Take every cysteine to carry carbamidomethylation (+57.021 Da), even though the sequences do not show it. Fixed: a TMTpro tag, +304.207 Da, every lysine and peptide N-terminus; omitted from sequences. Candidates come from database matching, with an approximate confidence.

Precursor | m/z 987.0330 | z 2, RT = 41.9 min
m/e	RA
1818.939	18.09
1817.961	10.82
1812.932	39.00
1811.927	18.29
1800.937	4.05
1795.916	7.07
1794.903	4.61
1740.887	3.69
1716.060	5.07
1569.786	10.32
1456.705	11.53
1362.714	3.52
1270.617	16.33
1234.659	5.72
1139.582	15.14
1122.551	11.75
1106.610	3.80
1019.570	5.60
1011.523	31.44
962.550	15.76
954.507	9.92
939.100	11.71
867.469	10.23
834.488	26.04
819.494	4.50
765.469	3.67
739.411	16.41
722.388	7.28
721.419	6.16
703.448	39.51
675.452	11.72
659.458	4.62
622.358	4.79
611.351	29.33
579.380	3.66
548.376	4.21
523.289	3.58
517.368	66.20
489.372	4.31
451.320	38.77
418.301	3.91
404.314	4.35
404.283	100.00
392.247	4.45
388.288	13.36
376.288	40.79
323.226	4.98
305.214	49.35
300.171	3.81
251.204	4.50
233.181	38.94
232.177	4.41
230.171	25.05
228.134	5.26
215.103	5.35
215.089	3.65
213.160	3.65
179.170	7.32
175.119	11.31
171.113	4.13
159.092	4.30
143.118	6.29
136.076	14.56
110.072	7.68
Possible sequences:
1) VLWMQGSQQCK (confidence 99%)
Modified residues: only the fixed ones
Calculated monoisotopic mass: 1972.0520 Da
Explained intensity: 64%
From protein: Thioredoxin-interacting protein (TXNIP, Q9H3M7)
Protein positions: 54-64
Taxon: Homo sapiens
Order not fixed by the main ion series: none
Fragment annotation: 159.092 is immonium W, 300.171 is internal LW, 305.214 is cleaved tag, 376.288 is a1+, 404.283 is b1+, 451.320 is y1+, 489.372 is a2+, 517.368 is b2+, 611.351 is y2+, 675.452 is a3+, 703.448 is b3+, 722.388 is y3-NH3+, 739.411 is y3+, 834.488 is b4+, 867.469 is y4+, 954.507 is y5+, 962.550 is b5+, 1011.523 is y6+, 1019.570 is b6+, 1106.610 is b7+, 1122.551 is y7-NH3+, 1139.582 is y7+, 1234.659 is b8+, 1270.617 is y8+, 1362.714 is b9+, 1456.705 is y9+, 1569.786 is y10+

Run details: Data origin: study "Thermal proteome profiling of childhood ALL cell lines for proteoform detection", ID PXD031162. Source organism: Homo sapiens. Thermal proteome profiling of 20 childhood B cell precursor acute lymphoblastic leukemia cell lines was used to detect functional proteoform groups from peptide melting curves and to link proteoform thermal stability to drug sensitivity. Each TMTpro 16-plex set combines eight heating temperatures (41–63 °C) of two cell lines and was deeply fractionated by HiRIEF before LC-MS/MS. Experimental condition: material: cells; health: childhood B cell precursor acute lymphoblastic leukemia; extract: soluble protein after heat treatment; fraction: 56. Cleavage enzyme: trypsin. The peptide ions were fragmented by HCD; the mass spectrometer was Q Exactive HF.